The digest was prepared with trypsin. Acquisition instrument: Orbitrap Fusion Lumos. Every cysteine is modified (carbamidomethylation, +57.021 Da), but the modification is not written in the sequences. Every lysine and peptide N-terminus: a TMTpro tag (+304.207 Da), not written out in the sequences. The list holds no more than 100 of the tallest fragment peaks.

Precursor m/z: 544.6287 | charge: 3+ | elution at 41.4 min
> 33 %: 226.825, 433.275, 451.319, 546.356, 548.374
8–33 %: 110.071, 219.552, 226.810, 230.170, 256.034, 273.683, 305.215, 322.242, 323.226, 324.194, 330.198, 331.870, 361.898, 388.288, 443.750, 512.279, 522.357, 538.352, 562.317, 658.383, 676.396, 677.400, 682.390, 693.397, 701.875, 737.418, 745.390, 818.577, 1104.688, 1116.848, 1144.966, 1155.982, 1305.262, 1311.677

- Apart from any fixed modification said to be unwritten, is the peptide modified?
  Yes. To be listed: oxidation on M3.

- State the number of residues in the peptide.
  Length: 8 residues.

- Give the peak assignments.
  451.32 y1; 522.36 y2; 682.39 y3; 433.28 b1; 546.36 b2; 693.40 b3; 305.22 tag ion

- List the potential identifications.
  QLM[Oxidation]EQCAK
Certainty: 0.99

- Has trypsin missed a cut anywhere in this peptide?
  Zero.

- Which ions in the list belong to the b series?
  b1, b2 and b3.

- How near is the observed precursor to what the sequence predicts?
  Error -1.5 ppm vs. calculated m/z 544.6295.

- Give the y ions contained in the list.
  y1, y2 and y3.